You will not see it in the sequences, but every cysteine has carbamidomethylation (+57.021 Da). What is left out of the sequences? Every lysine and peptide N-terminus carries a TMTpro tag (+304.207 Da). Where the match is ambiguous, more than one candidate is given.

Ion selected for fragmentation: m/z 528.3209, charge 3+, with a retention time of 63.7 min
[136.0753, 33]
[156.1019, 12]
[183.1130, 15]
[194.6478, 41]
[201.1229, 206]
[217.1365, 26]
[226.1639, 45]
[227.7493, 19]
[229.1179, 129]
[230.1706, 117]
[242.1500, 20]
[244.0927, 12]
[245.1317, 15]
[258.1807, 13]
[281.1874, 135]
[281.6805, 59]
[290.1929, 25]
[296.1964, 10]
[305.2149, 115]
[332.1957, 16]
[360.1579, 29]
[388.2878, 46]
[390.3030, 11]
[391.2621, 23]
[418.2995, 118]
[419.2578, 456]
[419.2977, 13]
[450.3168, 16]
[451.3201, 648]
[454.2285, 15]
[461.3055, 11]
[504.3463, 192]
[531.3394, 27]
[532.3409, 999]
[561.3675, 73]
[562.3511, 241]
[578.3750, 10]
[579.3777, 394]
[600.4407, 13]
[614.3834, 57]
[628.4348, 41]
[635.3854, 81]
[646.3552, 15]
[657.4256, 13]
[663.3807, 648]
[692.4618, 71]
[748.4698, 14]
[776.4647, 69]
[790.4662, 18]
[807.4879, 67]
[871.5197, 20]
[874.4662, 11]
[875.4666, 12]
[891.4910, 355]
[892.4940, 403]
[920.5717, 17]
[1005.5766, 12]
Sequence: NLMIDIQK
Reliability: confident, 99%
Could also be: none found
Modified residues: only the fixed ones | Molecular formula: C58[13C]14H125N13[15N]4O19S | Theoretical neutral mass: 1581.9409 Da | Error: -0.0 ppm | Share of listed intensity explained: 87% | Bond coverage: 7 of 7 | Protein match: Cell adhesion molecule 1 (CADM1, Q9BY67) | Residues: 146-153 | Organism: Homo sapiens
Identified fragments: 532.34 = b(2), 451.32 = y(1), 663.38 = b(3), 419.26 = b(1), 892.49 = b(5)+i, 579.38 = y(2), 891.49 = b(5), 562.35 = y(2)-NH3, 201.12 = ID-CO internal, 504.35 = a(2), 229.12 = ID internal, 305.21 = cleaved tag, 635.39 = a(3), 561.37 = y(2)-H2O, 692.46 = y(3), 776.46 = b(4), 807.49 = y(4), 281.68 = y(2)-NH3^2, 226.16 = y(1)^2, 360.16 = MID internal, 217.14 = LM-CO internal, 290.19 = y(2)^2, 391.26 = a(1), 242.15 = IQ internal, 790.47 = y(4)-NH3, 920.57 = y(5), 245.13 = LM internal, 646.36 = b(3)-NH3, 748.47 = a(4), 875.47 = b(5)-NH3+i, 874.47 = b(5)-NH3

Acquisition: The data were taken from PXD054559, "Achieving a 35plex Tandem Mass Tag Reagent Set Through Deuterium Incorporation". Material from Homo sapiens was analysed. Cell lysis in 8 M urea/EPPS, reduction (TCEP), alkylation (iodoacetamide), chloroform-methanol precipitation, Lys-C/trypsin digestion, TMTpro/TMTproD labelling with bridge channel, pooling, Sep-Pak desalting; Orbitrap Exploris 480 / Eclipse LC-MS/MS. Experimental condition: material: cells. For digestion, trypsin was used. Fragmentation type: HCD.